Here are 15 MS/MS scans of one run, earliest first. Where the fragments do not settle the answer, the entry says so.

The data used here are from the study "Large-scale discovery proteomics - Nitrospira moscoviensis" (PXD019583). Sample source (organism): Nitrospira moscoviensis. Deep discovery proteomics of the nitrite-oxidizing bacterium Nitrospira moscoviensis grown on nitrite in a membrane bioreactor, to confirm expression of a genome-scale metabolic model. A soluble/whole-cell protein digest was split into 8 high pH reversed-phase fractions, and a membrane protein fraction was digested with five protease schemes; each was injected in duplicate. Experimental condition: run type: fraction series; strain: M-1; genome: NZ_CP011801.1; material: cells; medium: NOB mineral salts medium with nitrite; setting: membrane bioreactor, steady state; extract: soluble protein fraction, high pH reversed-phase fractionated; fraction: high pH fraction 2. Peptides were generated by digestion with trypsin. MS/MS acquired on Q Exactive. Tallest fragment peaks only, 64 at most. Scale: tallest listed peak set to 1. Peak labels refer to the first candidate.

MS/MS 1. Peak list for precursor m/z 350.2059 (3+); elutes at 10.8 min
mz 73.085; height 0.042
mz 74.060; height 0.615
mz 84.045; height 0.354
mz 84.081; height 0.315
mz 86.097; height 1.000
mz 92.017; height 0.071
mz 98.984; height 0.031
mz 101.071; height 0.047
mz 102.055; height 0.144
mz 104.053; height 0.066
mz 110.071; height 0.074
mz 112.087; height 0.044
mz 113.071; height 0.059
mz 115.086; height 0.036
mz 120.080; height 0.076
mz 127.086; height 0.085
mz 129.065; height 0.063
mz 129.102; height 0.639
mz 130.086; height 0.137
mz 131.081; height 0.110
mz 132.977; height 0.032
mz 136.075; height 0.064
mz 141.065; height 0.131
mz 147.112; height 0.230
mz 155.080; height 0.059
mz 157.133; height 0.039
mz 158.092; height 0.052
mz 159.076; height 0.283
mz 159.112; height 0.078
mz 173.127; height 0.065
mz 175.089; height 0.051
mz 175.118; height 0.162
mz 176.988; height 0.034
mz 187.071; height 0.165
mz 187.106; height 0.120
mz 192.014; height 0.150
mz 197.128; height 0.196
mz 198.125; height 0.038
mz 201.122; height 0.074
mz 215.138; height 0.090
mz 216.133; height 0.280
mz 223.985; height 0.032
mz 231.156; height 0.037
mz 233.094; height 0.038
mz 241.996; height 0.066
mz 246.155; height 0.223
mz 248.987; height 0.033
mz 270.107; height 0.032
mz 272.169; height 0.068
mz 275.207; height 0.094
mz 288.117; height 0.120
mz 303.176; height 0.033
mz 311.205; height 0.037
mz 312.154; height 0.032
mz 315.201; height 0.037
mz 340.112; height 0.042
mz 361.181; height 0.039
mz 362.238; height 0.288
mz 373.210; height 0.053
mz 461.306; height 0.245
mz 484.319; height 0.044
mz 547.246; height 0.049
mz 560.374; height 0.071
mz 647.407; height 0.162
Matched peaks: {"147.112": "y1 +K", "74.060": "y1++", "275.207": "y2 +K", "362.238": "y3 +S", "461.306": "y4 +V", "231.156": "y4++", "560.374": "y5 +V", "647.407": "y6 +S", "159.076": "b2 +TG", "288.117": "b3 +E", "129.102": "y1-H2O", "130.086": "y1-NH3", "315.201": "y6-H2O++", "141.065": "b2-H2O", "270.107": "b3-H2O", "131.081": "a2", "159.112": "int. SV-CO", "173.127": "int. IS-CO", "187.071": "int. GE", "187.106": "int. SV", "198.125": "int. SK-H2O", "201.122": "int. IS", "216.133": "int. SK", "84.045": "immonium E-H2O", "84.081": "immonium K-NH3", "86.097": "immonium L/I", "102.055": "immonium E"}
Putative peptide: TGEISVVSKK via the M+1 peak, 0.99
Calculated mass: 1046.5972 Da | Intensity explained: 71% | Cleavages seen: 8 of 9 | Neutral mass: 1047.596 Da (M+1 peak) | Residues the ladder does not order: T1-G2

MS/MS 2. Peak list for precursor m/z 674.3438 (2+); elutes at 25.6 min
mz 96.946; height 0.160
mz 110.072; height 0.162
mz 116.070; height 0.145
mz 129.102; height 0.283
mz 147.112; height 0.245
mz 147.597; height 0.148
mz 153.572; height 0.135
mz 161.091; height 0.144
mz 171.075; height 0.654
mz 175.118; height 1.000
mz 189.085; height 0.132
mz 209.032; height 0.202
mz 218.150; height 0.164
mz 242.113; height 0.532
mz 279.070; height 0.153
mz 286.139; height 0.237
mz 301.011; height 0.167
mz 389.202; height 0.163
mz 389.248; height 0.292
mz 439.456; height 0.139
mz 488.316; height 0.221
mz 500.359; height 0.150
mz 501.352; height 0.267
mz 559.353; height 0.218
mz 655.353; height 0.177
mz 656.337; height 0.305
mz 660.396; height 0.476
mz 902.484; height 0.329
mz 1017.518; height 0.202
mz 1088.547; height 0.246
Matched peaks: {"175.118": "y1 +R", "389.248": "y3 +TI", "488.316": "y4 +V", "559.353": "y5 +A", "660.396": "y6 +T", "1017.518": "y9 +DNQ", "189.085": "b2 +ST", "171.075": "b2-H2O", "242.113": "b3-H2O", "161.091": "a2"}
Putative peptide: STAADNQTAVTIR, 0.99
Calculated mass: 1346.6790 Da | Intensity explained: 49% | Cleavages seen: 7 of 12 | Neutral mass: 1346.673 Da | Residues the ladder does not order: S1-T2, D5-Q7, T11-I12

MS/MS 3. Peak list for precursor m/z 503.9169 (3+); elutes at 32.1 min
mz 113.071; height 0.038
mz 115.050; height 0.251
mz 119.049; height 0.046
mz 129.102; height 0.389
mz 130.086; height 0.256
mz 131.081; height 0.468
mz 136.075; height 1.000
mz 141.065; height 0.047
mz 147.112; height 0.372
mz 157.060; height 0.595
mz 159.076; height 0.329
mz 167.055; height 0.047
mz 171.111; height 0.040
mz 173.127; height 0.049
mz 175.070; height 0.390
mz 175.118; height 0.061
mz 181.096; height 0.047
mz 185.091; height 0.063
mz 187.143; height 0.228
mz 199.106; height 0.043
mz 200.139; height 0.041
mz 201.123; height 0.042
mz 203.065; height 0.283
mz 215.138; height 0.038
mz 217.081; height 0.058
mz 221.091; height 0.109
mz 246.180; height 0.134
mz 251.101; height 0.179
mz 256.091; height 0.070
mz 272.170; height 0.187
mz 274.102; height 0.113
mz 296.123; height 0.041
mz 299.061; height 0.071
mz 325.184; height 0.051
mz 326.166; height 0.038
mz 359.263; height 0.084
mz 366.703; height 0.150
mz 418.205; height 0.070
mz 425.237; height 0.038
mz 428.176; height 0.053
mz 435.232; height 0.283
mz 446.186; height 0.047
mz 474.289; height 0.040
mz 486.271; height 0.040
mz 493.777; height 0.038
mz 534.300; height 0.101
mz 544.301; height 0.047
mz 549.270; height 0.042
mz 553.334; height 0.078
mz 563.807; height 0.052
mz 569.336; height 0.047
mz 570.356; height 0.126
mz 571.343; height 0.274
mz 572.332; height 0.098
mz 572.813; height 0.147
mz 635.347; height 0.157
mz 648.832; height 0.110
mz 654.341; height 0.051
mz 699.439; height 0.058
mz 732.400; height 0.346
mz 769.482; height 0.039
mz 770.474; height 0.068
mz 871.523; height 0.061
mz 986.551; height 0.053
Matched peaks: {"147.112": "y1 +K", "246.180": "y2 +V", "359.263": "y3 +L", "474.289": "y4 +N[Deamidated]", "571.343": "y5 +P", "699.439": "y6 +K", "770.474": "y7 +A", "871.523": "y8 +T", "986.551": "y9 +D", "493.777": "y9++", "544.301": "y10++ +T", "572.813": "y11++ +G", "654.341": "y12++ +Y", "203.065": "b2 +SD", "129.102": "y1-H2O", "130.086": "y1-NH3", "563.807": "y11-H2O++", "175.070": "a2", "256.091": "int. GTD-H2O", "274.102": "int. GTD", "425.237": "int. PN[Deamidated]LV", "136.075": "immonium Y"}
Putative peptide: SDYGTDTAKPN[Deamidated]LVK, 0.99
Calculated mass: 1508.7359 Da | Intensity explained: 45% | Cleavages seen: 12 of 13 | Neutral mass: 1508.729 Da | Residues the ladder does not order: S1-D2

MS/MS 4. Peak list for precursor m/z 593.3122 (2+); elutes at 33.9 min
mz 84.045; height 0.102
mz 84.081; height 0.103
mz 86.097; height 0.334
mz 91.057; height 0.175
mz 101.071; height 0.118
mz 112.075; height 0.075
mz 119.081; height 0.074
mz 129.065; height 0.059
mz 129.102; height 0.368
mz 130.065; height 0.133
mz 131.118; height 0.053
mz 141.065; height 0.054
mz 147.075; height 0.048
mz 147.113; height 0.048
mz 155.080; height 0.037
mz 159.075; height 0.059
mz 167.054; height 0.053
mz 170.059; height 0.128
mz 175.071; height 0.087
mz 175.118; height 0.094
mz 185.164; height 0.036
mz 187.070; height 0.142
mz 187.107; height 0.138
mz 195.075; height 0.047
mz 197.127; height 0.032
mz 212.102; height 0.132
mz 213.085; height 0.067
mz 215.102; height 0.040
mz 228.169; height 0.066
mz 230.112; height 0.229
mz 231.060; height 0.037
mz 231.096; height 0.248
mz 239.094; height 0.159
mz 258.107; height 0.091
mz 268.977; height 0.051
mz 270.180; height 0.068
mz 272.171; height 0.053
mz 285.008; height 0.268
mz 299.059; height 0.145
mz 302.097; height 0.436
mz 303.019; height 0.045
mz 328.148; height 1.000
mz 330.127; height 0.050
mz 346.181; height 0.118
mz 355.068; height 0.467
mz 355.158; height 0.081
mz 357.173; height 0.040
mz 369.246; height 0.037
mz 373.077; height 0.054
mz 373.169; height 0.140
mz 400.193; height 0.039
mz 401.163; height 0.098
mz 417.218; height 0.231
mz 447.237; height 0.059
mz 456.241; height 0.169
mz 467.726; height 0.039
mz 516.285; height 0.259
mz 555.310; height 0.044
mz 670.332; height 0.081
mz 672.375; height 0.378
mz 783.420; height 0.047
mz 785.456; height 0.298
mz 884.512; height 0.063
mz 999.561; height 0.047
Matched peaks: {"175.118": "y1 +R", "346.181": "y3 +GN", "417.218": "y4 +A", "516.285": "y5 +V", "672.375": "y6 +K[Formyl]", "785.456": "y7 +I", "999.561": "y9 +DV", "187.070": "b2 +AD", "302.097": "b3 +D", "401.163": "b4 +V", "670.332": "b6 +IK[Formyl]", "400.193": "y4-NH3", "159.075": "a2", "373.169": "a4", "330.127": "int. DDV", "369.246": "int. VIK[Formyl]", "86.097": "immonium L/I"}
Putative peptide: ADDVIK[Formyl]VAGNR, 0.90
Calculated mass: 1184.6150 Da | Intensity explained: 33% | Cleavages seen: 8 of 10 | Neutral mass: 1184.610 Da | Residues the ladder does not order: A1-D2, G9-N10

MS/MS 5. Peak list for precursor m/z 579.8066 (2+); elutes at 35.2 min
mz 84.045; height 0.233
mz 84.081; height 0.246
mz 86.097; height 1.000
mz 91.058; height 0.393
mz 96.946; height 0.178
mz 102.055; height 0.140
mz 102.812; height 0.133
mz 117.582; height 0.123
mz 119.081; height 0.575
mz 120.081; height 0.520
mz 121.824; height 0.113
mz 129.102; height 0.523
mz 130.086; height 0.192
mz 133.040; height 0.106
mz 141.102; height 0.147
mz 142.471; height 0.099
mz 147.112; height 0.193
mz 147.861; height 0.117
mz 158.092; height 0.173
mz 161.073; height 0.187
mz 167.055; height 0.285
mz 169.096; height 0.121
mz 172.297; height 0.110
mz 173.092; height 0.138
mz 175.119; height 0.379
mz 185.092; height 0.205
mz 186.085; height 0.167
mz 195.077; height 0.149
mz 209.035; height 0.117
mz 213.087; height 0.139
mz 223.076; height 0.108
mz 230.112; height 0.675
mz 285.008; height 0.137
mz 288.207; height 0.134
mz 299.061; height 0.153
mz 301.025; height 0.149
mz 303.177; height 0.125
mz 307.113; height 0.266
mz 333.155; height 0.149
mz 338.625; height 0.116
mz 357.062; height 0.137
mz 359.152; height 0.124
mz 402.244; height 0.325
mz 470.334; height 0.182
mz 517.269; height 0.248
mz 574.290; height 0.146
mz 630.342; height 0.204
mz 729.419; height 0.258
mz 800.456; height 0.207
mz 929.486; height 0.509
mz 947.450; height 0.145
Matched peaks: {"175.119": "y1 +R", "402.244": "y4 +AVG", "517.269": "y5 +D", "630.342": "y6 +I", "729.419": "y7 +V", "800.456": "y8 +A", "929.486": "y9 +E", "230.112": "b2 +TQ", "359.152": "b3 +E", "158.092": "y1-NH3", "213.087": "b2-NH3", "84.045": "immonium E-H2O", "86.097": "immonium L/I", "102.055": "immonium E"}
Putative peptide: TQEAVIDAVGR, 0.99
Calculated mass: 1157.6041 Da | Intensity explained: 39% | Cleavages seen: 7 of 10 | Neutral mass: 1157.599 Da | Residues the ladder does not order: T1-Q2, A8-G10

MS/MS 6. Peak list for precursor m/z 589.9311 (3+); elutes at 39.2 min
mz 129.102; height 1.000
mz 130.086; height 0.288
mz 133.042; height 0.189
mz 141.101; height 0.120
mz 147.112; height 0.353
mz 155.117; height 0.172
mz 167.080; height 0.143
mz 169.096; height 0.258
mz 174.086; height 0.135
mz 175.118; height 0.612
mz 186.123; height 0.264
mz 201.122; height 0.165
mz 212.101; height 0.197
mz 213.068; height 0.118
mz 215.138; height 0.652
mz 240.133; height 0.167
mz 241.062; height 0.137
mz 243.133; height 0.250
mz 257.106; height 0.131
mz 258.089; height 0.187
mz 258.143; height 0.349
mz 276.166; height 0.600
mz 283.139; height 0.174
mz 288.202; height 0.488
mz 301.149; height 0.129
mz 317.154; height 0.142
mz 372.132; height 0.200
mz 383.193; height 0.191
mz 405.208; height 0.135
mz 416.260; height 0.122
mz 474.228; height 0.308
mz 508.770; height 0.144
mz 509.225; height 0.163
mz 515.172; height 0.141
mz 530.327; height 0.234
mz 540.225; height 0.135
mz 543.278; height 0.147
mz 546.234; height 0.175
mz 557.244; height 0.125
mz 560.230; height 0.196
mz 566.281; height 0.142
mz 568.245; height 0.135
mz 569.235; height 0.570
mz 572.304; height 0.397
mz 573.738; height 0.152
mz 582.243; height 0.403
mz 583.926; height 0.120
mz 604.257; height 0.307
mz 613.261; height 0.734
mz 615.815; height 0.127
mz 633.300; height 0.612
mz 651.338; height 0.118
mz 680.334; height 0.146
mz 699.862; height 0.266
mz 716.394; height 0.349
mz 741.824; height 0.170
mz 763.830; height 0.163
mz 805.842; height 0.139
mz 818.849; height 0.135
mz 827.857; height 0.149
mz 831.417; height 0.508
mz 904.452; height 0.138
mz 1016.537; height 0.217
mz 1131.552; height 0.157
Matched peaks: {"175.118": "y1 +R", "276.166": "y2 +T", "405.208": "y3 +E", "633.300": "y5 +PM", "317.154": "y5++", "613.261": "y11++", "509.225": "y14+++ +GKD", "827.857": "y15++ +E", "243.133": "b2 +IE", "543.278": "b5 +GKD", "568.245": "b11++", "604.257": "y11-H2O++", "818.849": "y15-H2O++", "215.138": "a2", "583.926": "parent-H2O+++", "301.149": "int. GKD"}
Putative peptide: IEGKDPLTGGEPMETR plus a calcium ion in place of two protons (+37.947 Da), site not determined, 0.40
Neutral mass: 1766.771 Da

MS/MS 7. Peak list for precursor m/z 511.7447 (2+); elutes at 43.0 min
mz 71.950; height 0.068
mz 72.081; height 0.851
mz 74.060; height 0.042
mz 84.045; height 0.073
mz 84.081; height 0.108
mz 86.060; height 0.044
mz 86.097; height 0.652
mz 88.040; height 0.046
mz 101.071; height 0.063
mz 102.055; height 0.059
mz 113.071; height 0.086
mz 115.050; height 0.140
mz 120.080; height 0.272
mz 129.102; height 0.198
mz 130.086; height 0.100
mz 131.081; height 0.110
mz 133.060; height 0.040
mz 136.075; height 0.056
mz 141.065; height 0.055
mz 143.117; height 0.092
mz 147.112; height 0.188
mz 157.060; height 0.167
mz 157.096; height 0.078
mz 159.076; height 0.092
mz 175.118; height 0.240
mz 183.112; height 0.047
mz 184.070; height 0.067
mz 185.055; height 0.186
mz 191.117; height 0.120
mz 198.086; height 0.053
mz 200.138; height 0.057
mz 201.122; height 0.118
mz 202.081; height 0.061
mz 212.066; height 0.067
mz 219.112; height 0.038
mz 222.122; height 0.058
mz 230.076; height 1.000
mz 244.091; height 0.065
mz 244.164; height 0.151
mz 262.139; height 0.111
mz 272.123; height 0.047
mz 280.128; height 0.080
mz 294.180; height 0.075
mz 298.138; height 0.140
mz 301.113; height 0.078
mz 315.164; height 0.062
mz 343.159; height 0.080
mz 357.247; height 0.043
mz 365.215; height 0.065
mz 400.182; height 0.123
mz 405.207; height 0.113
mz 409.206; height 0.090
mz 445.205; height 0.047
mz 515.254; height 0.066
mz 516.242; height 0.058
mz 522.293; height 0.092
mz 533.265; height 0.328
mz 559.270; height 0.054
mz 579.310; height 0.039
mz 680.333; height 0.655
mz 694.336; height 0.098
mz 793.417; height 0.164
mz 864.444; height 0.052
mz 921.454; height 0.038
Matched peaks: {"175.118": "y1 +R", "405.207": "y3 +TE", "533.265": "y4 +Q", "680.333": "y5 +F", "793.417": "y6 +I", "230.076": "b2 +NN[Deamidated]", "343.159": "b3 +I", "515.254": "y4-H2O", "516.242": "y4-NH3", "212.066": "b2-H2O", "202.081": "a2", "315.164": "a3", "74.060": "immonium T", "84.045": "immonium E-H2O", "86.097": "immonium L/I", "101.071": "immonium Q", "102.055": "immonium E", "120.080": "immonium F"}
Putative peptide: NN[Deamidated]IFQTER, 0.55; or N[Deamidated]NIFQTER, 0.45
Localization is not certain.
Neutral mass: 1021.475 Da

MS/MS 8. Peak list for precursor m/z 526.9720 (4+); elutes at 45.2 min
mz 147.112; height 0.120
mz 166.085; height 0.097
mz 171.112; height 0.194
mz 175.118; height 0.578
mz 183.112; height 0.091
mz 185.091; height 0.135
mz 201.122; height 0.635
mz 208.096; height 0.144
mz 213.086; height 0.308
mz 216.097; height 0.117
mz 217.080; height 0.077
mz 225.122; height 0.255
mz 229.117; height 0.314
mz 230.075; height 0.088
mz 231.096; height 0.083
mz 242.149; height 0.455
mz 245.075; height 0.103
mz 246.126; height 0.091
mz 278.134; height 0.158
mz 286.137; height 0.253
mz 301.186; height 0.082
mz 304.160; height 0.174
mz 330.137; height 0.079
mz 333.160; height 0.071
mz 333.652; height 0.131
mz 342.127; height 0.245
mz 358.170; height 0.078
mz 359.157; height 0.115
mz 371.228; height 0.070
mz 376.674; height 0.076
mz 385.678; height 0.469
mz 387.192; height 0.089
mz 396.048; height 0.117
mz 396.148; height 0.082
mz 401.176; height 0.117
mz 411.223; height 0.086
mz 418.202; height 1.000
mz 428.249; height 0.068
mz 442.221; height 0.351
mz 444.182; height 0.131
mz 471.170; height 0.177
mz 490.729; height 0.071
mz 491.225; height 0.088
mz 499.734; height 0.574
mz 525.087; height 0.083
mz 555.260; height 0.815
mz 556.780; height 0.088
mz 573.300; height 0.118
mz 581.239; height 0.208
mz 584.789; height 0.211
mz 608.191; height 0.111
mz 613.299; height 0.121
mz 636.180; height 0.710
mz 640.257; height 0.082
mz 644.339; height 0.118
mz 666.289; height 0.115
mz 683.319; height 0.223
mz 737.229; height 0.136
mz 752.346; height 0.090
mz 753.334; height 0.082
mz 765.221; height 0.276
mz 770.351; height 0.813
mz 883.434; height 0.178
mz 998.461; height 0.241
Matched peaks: {"175.118": "y1 +R", "304.160": "y2 +E", "418.202": "y3 +N", "555.260": "y4 +H", "278.134": "y4++", "683.319": "y5 +Q", "770.351": "y6 +S", "385.678": "y6++", "883.434": "y7 +L", "442.221": "y7++", "998.461": "y8 +D", "499.734": "y8++", "584.789": "y10++ +GL", "242.149": "b2 +IQ", "636.180": "b5 +PD[Cation:Fe]E", "765.221": "b6 +E", "401.176": "y3-NH3", "666.289": "y5-NH3", "333.160": "y5-H2O++", "333.652": "y5-NH3++", "752.346": "y6-H2O", "376.674": "y6-H2O++", "490.729": "y8-H2O++", "491.225": "y8-NH3++", "225.122": "b2-NH3", "737.229": "a6", "171.112": "int. GL", "183.112": "int. LS-H2O", "201.122": "int. LS", "216.097": "int. SQ", "229.117": "int. LD", "286.137": "int. GLD", "359.157": "int. EATG"}
Putative peptide: IQPDEEATGLDLSQHNER with an iron(III) ion in place of three protons (+52.911 Da) (unlocalised), 0.90
Neutral mass: 2103.859 Da

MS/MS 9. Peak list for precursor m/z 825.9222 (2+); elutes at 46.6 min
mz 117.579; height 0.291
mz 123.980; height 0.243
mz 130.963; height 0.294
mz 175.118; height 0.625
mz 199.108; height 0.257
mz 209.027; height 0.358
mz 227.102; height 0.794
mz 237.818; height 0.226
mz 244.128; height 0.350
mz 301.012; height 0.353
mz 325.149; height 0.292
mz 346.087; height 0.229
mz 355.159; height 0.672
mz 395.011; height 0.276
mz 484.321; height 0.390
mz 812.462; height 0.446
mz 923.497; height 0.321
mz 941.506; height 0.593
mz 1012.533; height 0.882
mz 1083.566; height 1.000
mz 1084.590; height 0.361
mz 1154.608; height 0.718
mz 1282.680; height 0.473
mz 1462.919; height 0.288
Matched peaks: {"175.118": "y1 +R", "484.321": "y4 +PVL", "812.462": "y7 +AEQ", "941.506": "y8 +E", "1012.533": "y9 +A", "1083.566": "y10 +A", "1154.608": "y11 +A", "1282.680": "y12 +Q", "923.497": "y8-H2O", "199.108": "int. PE-CO", "227.102": "int. PE", "355.159": "int. PEQ"}
Putative peptide: AAPEQAAAEAEQPVLR, 0.99
Calculated mass: 1649.8373 Da | Intensity explained: 67% | Cleavages seen: 8 of 15 | Neutral mass: 1649.830 Da | Residues the ladder does not order: A1-E4, A10-Q12, P13-L15

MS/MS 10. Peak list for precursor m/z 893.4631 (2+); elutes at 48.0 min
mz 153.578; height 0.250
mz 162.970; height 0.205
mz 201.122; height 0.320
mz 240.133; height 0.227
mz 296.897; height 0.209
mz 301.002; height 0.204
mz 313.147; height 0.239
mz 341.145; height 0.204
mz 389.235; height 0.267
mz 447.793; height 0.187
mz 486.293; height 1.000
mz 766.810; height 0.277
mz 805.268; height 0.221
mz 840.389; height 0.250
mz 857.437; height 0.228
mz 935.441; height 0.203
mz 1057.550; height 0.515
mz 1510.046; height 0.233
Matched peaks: {"389.235": "y3 +LEK", "486.293": "y4 +P", "857.437": "y7 +NEQ", "1057.550": "y9 +TV", "201.122": "b2 +VT", "240.133": "b3-H2O"}
Putative peptide: VTGTAGEITVNEQPLEK, 0.90
Calculated mass: 1784.9156 Da | Intensity explained: 49% | Cleavages seen: 5 of 16 | Neutral mass: 1784.912 Da | Residues the ladder does not order: V1-T2, G3-I8, T9-V10, N11-Q13, L15-K17

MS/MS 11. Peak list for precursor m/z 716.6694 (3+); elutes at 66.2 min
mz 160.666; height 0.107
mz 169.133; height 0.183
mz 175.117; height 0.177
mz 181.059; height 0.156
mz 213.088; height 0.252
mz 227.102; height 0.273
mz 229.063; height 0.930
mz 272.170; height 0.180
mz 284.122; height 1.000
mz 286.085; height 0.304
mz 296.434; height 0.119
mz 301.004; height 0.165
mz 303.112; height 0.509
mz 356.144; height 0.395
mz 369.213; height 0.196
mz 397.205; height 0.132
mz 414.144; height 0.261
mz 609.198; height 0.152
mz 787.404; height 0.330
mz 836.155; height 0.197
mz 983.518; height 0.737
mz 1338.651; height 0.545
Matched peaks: {"175.117": "y1 +R", "272.170": "y2 +P", "787.404": "y7", "983.518": "y9 +PV", "1338.651": "y12 +PEE", "229.063": "b2 +MN[Ammonia-loss]", "286.085": "b3 +G", "414.144": "b4 +Q", "609.198": "b6-NH3", "213.088": "int. PD", "227.102": "int. PE", "284.122": "int. PDA", "356.144": "int. PEE", "397.205": "int. PDAL"}
Putative peptide: MN[Ammonia-loss]GQPDALPEEPVAQQTSPR, 0.35
Neutral mass: 2146.986 Da

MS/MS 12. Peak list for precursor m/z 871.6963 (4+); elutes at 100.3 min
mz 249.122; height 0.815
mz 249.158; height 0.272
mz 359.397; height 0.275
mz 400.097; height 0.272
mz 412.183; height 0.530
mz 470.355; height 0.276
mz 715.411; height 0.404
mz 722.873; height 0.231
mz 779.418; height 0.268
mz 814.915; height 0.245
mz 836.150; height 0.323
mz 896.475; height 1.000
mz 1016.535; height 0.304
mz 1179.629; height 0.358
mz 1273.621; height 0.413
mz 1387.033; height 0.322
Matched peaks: {"715.411": "y7", "1179.629": "y11", "722.873": "y14++ +GHA", "779.418": "y15++ +I", "896.475": "y17++ +PH", "249.122": "b2 +TF", "412.183": "b3 +Y"}
Putative peptide: TFYITTPIYYVNDVPHIGHAYTTVAADVLAR via the M+2 peak, 0.50; or TFYITTPIYYVN[Deamidated]DVPHIGHAYTTVAADVLAR via the M+1 peak, 0.10
The 1 Da shift has two readings: isotope or deamidation.
Neutral mass: 3482.756 Da (M+2 peak)

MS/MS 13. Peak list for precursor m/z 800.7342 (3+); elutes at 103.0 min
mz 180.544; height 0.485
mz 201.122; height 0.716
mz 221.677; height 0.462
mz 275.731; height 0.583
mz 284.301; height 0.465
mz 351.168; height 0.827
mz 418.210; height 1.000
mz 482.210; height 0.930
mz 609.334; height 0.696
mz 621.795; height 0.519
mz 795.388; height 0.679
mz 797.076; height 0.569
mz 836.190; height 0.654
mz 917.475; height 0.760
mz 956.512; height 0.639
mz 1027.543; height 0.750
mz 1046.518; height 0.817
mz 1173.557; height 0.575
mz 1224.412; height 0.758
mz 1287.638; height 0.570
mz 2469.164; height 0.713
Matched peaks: {"351.168": "y3 +GM[Oxidation]K", "482.210": "y4 +M", "609.334": "b6", "956.512": "b9 +ISF", "1027.543": "b10 +A", "418.210": "y4-CH4SO", "917.475": "y9-CH4SO", "1046.518": "y10-CH4SO"}
Putative peptide: LPGNLNISFAYVEGESLLMGM[Oxidation]K via the M+1 peak, 0.60
Neutral mass: 2399.181 Da (M+1 peak)

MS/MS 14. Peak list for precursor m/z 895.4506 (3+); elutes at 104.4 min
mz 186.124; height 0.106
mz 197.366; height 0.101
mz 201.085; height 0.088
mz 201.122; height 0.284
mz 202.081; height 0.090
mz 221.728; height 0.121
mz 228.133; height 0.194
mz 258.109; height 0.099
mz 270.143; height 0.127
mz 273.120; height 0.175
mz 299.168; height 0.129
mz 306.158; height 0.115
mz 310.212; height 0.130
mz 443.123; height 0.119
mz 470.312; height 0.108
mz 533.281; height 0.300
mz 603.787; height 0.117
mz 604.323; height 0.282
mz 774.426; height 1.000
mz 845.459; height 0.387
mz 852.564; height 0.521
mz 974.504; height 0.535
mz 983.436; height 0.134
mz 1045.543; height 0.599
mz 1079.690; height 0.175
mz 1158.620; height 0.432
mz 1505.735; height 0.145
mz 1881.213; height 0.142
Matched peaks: {"306.158": "y2 +MR", "533.281": "y4 +NI", "604.323": "y5 +A", "774.426": "y7 +GL", "845.459": "y8 +A", "974.504": "y9 +E", "1045.543": "y10 +A", "1158.620": "y11 +L", "201.122": "b2 +TV", "270.143": "b3-H2O", "201.085": "int. AE", "202.081": "int. SN", "228.133": "int. NI", "258.109": "int. EAG", "299.168": "int. LAN"}
Putative peptide: TVSAN[Deamidated]LGMSYSISNVLAEAGLANIMR via the M+1 peak, 0.45; or TVSANLGMSYSISN[Deamidated]VLAEAGLANIMR via the M+1 peak, 0.40; or TVSANLGMSYSISNVLAEAGLANIMR via the M+2 peak, 0.05
The 1 Da shift has two readings: isotope or deamidation.
Neutral mass: 2683.330 Da (M+1 peak)

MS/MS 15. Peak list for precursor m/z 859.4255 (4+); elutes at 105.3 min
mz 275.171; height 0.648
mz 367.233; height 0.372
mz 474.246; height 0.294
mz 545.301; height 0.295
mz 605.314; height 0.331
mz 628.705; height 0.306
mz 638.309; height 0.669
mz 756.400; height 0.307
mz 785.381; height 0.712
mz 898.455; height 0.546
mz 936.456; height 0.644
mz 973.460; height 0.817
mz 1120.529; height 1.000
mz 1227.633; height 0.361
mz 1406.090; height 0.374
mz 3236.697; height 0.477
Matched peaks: {"275.171": "y3 +AGK", "638.309": "y6 +FTD", "785.381": "y7 +F", "898.455": "y8 +L", "1227.633": "y11 +DTL", "936.456": "y17++", "973.460": "b9", "1120.529": "b10 +F", "605.314": "y11-H2O++"}
Putative peptide: IGMGIKEEDFVETLFTASTHDTLLFFTDAGK via the M+1 peak, 0.90
Calculated mass: 3432.6799 Da | Intensity explained: 70% | Cleavages seen: 8 of 30 | Neutral mass: 3433.673 Da (M+1 peak) | Residues the ladder does not order: I1-D9, V11-L14, F15-H20, D21-L23, F26-D28, A29-K31